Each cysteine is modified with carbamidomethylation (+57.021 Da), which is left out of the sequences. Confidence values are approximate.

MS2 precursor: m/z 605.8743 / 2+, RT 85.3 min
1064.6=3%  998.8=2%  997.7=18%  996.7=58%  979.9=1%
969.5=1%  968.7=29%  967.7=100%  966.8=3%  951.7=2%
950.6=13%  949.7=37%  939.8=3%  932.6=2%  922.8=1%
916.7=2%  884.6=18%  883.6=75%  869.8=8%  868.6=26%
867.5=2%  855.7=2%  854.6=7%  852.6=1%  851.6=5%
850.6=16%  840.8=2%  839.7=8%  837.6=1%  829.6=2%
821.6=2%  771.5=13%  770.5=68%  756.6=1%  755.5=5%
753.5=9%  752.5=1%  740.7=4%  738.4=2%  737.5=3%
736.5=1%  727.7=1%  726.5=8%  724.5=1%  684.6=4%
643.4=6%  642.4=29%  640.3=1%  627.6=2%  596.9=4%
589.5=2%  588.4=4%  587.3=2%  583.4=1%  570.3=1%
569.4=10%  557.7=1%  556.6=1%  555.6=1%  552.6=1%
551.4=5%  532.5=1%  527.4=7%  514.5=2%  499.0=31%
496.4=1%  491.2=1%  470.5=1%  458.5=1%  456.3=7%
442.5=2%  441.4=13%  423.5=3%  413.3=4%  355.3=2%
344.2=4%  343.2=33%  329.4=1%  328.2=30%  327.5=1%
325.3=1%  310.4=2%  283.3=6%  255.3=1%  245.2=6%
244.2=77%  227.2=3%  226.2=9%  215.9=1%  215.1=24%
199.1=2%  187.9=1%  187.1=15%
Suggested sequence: TLILQDALVPK [99%]
Modifications: none
Share of listed intensity explained: 85%
Backbone bonds with an ion: 9 of 10
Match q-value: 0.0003
Protein's organism: Thermaerobacillus caldiproteolyticus
Observed mass: 1209.734 Da
Marked peaks: b(9) at 967.7; y(2) at 244.2; y(8) at 883.6; y(7) at 770.5; y(9) at 996.7; b(9)-H2O at 949.7; y(3) at 343.2; y(9)++ at 499.0; b(3) at 328.2; b(9) M+1 at 968.7; y(6) at 642.4; b(8) at 868.6; b(2) at 215.1; y(9) M+1 at 997.7; y(8) M+1 at 884.6; b(8)-H2O at 850.6; a(2) at 187.1; b(4) at 441.4; y(7) M+1 at 771.5; b(5) at 569.4; y(7)-NH3 at 753.5; y(2)-H2O at 226.2; b(8) M+1 at 869.8; y(5) at 527.4; y(4) at 456.3; y(6) M+1 at 643.4; b(7) at 755.5; b(5)-H2O at 551.4; precursor-H2O++ at 596.9; a(4) at 413.3; b(4)-H2O at 423.5; b(7)-H2O at 737.5; b(10) at 1064.6; b(5) M+1 at 570.3; b(7) M+1 at 756.6; b(5)-H2O M+1 at 552.6

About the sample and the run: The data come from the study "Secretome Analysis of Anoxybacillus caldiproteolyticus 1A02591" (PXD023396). Species sampled: Thermaerobacillus caldiproteolyticus. Sample conditions: strain: 1A02591; material: culture supernatant (secretome); medium: casein medium (0.3% casein, 0.2% yeast extract, artificial seawater, pH 7.5); time: 12 h growth at 55°C; extract: TCA/acetone precipitated proteins, trypsin digest; genome: JAEILW000000000. Digestion protease: trypsin. For these measurements the instrument was LTQ Orbitrap Elite and fragmentation was done by CID. Fragments were measured at unit resolution, so match them within 0.5 m/z.